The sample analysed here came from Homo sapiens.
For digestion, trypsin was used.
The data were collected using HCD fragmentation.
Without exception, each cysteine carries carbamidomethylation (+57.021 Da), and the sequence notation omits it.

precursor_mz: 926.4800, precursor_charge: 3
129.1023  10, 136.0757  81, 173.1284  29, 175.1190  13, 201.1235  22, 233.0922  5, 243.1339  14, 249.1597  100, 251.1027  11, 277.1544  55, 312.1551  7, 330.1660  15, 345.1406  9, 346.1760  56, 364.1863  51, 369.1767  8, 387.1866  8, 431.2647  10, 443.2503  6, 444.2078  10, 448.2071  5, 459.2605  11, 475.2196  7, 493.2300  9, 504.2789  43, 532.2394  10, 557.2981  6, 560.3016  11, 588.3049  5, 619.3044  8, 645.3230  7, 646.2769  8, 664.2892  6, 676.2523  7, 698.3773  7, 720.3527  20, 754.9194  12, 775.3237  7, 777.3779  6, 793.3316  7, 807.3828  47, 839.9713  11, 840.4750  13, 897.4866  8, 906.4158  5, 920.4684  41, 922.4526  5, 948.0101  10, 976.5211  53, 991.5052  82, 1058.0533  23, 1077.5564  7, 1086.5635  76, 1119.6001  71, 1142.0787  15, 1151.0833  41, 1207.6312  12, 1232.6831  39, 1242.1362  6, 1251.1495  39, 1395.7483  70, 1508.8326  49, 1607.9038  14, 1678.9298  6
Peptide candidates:
1. LYSLEGYGTDAVIYIKALSTDSIER (secure, 99%)
Monoisotopic mass: 2776.4171 Da
Mass error: +0.4 ppm
Intensity explained: 92%
Bond coverage: 21 of 24
Protein's organism: Homo sapiens
Measured neutral mass: 2776.418 Da
Assigned peaks:
Imm-Y	136.08
internal SL-CO	173.13
y_1	175.12
internal SL	201.12
internal YS-H2O	233.09
internal LE	243.13
a_2	249.16
internal YS	251.10
b_2	277.15
internal SLE-H2O	312.16
internal SLE	330.17
internal GTDA	345.14
b_3-H2O	346.18
b_3	364.19
internal SLEG	387.19
b_4-H2O	459.26
internal YSLE	493.23
y_4	504.28
y_10²⁺	560.30
b_5-H2O	588.30
y_5	619.30
b_6-H2O	645.32
y_12²⁺	698.38
y_6	720.35
y_13²⁺	754.92
y_7	807.38
y_15²⁺	839.97
y_15²⁺ isotope	840.48
y_16²⁺	897.49
y_8	920.47
y_17²⁺	948.01
y_18²⁺	976.52
y_9	991.51
y_19²⁺	1058.05
y_20-H2O²⁺	1077.56
y_20²⁺	1086.56
y_10	1119.60
y_21-H2O²⁺	1142.08
y_21²⁺	1151.08
y_22²⁺	1207.63
y_11	1232.68
y_23-H2O²⁺	1242.14
y_23²⁺	1251.15
y_12	1395.75
y_13	1508.83
y_14	1607.90
y_15	1678.93